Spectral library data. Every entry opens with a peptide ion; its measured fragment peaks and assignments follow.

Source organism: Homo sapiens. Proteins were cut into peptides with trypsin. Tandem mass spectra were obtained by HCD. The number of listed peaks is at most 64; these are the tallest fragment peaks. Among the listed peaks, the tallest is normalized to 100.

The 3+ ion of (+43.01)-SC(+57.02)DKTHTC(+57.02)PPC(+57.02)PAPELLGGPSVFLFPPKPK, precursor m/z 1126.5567
244.1293 2 int. DK
244.1651 12 y2
258.0906 6 int. C(+57.02)P
264.1342 2
323.2073 40 int. PPK
327.1471 8
340.1864 23 int. PEL
355.1437 11 int. C(+57.02)PP
363.0971 2
372.2611 4 y3
395.1938 5 int. PAPE
426.1793 3 int. PC(+57.02)PA
438.2726 4
453.2718 4 int. PELL
469.2223 4
469.3136 7 y4
495.2360 7
508.2770 4 int. PAPEL
523.2342 13 int. PPC(+57.02)PA
548.3561 5
566.3657 100 y5
621.3632 2 int. PAPELL
648.7582 2
672.7581 5
680.7694 4
694.2656 5 b11++
713.4343 15 y6
743.3021 2
747.7983 2
749.3248 6
756.8033 4
769.3008 2 b13-H2O++
778.3115 6 b13++
826.5163 5 y7
862.4160 4
891.3603 5 b15++
912.0237 4 y17++
912.5385 7
926.3891 2
942.3795 4
972.3636 6
973.5865 14 y8
990.3748 10
1015.3644 7 b8-H2O
1033.3785 14 b8
1173.1489 11 y22++
1256.7458 12 y11
1257.7397 13 y11 M+1
1258.7136 5
1313.7556 12 y12
1344.5209 2
1370.4764 2 b11-NH3
1370.7825 36 y13
1371.5022 2
1387.5247 6 b11
1483.8649 13 y14
1484.8813 14
1485.8640 5
1512.6118 4
1538.5940 5 b13-NH3
1555.6002 8 b13
1596.9329 4 y15
1823.0492 20 y17
1991.1514 3 y19
Confidence in the match: 0.99

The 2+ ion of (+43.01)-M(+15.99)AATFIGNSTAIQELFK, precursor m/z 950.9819
120.0814 33 immonium F
129.1029 34 y1-H2O
138.9734 17
147.0597 42
147.1137 32 y1
166.6580 23
173.1299 31
182.4380 16
192.8508 15
200.1914 16
221.1309 19
231.9123 16
234.0919 76 a2
244.0766 40 b2-H2O
258.1082 26 int. QE
258.3234 16
262.0872 73 b2
266.5276 21
287.2855 16
294.1829 24 y2
315.1144 100 b3-H2O
333.1249 62 b3
371.1958 28 int. IQE
382.7510 20
389.1849 52
399.3932 16
401.3336 16
406.6139 18
407.1945 19
416.1628 89 b4-H2O
432.2490 38
434.1740 41 b4
536.3121 22 y4
553.6205 17
556.3215 18
563.6155 20
619.0090 16
630.3174 17
644.2951 16
646.3576 25 y5-H2O
664.3695 39 y5
735.3484 17
741.3743 21
742.5181 15
777.4588 28 y6
781.4653 29
801.9176 20
821.9907 16
834.0359 18
848.4920 19 y7
914.4692 22
918.7380 18
1000.1566 17
1036.5824 23 y9
1084.2435 17
1175.5415 18
1181.9006 17
1207.6376 97 y11
1281.2395 17
1320.7069 30
1345.7167 17
1467.8008 18 y13
1474.1102 16
1867.2628 17
Confidence in the match: 0.90

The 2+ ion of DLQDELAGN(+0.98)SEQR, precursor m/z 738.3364
101.0723 13
102.0558 11 immonium E
110.0723 15
114.0035 11
120.0815 18
136.0765 46
139.2919 10
141.0662 40
147.1134 11
159.0771 100
166.0873 15
166.5867 10
170.7216 10
175.1198 60 y1
187.0709 12
187.1075 11
189.0878 16
201.1252 51 a2
209.8557 12
217.0825 95
229.1178 42 b2
244.0943 43 int. AGN(+0.98)
245.0777 16
274.1051 25
282.7919 13
298.1387 13
302.1003 18
303.1779 13 y2
316.1533 20
324.1548 15
327.1313 49
357.1754 17 b3
368.1578 19
369.1783 21
415.1827 17
424.1464 14
460.1681 12 int. N(+0.98)SEQ
484.2013 12
510.2236 14
519.2537 71 y4
555.2452 14
573.2551 19
625.2441 14
634.2731 18 y5
691.2985 75 y6
692.3184 16
697.8256 14
714.3293 13 b6
720.3218 13
762.3405 77 y7
875.4163 21 y8
876.4415 14
964.3126 14
1119.4785 22 y10
1127.4497 13
Confidence in the match: 0.99